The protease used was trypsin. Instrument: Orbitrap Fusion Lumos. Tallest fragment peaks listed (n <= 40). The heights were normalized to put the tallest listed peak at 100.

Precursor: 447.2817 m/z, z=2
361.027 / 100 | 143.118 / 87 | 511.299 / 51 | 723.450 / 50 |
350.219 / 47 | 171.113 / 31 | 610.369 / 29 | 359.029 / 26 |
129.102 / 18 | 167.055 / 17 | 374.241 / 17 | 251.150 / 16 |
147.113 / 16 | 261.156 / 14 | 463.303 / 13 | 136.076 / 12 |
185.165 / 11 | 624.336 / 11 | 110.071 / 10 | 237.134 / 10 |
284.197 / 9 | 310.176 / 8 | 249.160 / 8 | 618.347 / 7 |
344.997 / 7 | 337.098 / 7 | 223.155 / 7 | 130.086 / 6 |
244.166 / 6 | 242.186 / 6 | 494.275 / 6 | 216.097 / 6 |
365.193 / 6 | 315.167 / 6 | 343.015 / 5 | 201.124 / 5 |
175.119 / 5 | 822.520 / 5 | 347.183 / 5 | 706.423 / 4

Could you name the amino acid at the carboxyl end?
Lysine, K.

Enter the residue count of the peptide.
8 residues long.

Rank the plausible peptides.
AVLVHLNK
How sure: 99%

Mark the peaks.
ion	m/z
imm H	110.071
y_1-H2O	129.102
y_1-NH3	130.086
a_2	143.118
y_1	147.113
b_2	171.113
internal HL-CO	223.155
internal VH	237.134
internal HL	251.150
y_2	261.156
b_3	284.197
internal LVH	350.219
internal HLN	365.193
y_3	374.241
internal LVHL	463.303
y_4-NH3	494.275
y_4	511.299
y_5	610.369
y_6-NH3	706.423
y_6	723.450
y_7	822.520

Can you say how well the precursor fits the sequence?
Error in ppm: -0.7 (calculated m/z 447.2820).